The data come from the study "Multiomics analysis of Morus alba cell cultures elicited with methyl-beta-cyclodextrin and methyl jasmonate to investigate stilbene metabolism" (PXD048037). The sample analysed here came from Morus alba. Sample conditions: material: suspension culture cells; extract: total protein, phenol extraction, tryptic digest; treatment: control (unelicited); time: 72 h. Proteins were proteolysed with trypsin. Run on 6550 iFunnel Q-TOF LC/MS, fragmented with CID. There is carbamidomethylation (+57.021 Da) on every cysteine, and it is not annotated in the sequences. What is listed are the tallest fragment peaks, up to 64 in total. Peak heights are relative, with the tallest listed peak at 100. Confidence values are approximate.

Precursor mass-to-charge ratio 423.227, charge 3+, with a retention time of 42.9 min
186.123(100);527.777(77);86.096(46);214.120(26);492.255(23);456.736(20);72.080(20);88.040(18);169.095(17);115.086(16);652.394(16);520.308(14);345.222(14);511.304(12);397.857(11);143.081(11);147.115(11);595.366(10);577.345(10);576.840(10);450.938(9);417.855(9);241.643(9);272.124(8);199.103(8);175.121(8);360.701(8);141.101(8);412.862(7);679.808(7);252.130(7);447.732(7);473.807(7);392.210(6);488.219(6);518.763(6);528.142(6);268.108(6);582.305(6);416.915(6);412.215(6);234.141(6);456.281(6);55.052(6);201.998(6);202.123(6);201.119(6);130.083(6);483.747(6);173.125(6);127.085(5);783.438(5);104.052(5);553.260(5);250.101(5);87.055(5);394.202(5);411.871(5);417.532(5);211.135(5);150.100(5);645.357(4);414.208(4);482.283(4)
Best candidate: NVAAEMGLHGIR (very strong, 99%)
Modifications: none
Molecular formula: C53H90N18O16S
Explained intensity: 59%
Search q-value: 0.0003
From protein: Xanthoxin dehydrogenase (L484_008603, W9RU72)
Protein positions: 182-193
Assigned peaks:
175.121 → y1
345.222 → y3
482.283 → y4
241.643 → y4++
595.366 → y5
652.394 → y6
783.438 → y7
456.736 → y8++
492.255 → y9++
527.777 → y10++
214.120 → b2
447.732 → y8-H2O++
483.747 → y9-NH3++
518.763 → y10-H2O++
87.055 → a1
186.123 → a2
115.086 → internal AA-CO
143.081 → internal AA
272.124 → internal AAE
72.080 → imm(V)
86.096 → imm(L/I)
104.052 → imm(M)